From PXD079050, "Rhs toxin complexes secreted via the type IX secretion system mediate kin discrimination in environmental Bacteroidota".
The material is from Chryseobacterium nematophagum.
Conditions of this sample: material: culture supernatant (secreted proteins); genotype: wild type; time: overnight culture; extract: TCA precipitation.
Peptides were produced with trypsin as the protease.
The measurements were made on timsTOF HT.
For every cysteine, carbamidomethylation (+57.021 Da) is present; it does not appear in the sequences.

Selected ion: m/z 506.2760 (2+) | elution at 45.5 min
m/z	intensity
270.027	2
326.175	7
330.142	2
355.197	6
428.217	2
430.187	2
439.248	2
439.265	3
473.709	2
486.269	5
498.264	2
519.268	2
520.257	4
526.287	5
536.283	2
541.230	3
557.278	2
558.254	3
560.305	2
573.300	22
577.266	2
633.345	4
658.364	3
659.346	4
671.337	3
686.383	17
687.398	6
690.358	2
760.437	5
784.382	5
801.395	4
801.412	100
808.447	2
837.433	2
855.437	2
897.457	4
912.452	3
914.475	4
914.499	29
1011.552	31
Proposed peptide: PIDISNQPK (very likely); or PIDLSNQPK (long shot)
I/L variants: identical fragment masses.
Mods: none; Monoisotopic mass: 1010.5397 Da; Precursor error: -2.2 ppm; Order not shown by the fragments: N6-K9
Peak labels (top candidate): b(3) (326.175), internal SNQ (330.142), y(3)-17 (355.197), y(4) (486.269), b(5) (526.287), y(5) (573.300), y(6) (686.383), y(7)-17 (784.382), y(7) (801.412), y(8)-17 (897.457), y(8) (914.499), precursor (1011.552)